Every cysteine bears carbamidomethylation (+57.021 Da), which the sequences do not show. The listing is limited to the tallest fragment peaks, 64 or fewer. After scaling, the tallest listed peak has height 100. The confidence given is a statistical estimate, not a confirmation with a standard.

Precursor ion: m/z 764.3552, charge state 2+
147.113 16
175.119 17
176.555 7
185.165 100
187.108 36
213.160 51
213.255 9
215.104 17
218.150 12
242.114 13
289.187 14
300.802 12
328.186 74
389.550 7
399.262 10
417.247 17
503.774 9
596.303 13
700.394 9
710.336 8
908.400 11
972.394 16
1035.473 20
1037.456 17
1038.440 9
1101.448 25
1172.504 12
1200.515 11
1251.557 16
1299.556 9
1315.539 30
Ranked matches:
1. LVDVEDM[+31.9898]NYQAAK 85%
Modified residues: dioxidation on M7
Explained intensity: 64%
Bond coverage: 7 of 12
Taxon: Rattus norvegicus
Order taken from the database: L1-V2, E5-Y9
Fragment assignments: y(1) 147.113, a(2) 185.165, internal-VD-CO 187.108, b(2) 213.160, internal-VD 215.104, y(2) 218.150, y(3) 289.187, b(3) 328.186, y(4) 417.247, y(9) 1101.448, y(10) 1200.515, y(11) 1315.539

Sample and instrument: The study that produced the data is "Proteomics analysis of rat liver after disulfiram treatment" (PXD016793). organism=Rattus norvegicus. Recorded for this sample: strain: Sprague-Dawley; material: liver; treatment: disulfiram; dose: 100 mg/kg body weight; medium: standard diet; time: 12 weeks. The digesting enzyme was trypsin. The instrument in this experiment was Q Exactive; ions were fragmented by HCD.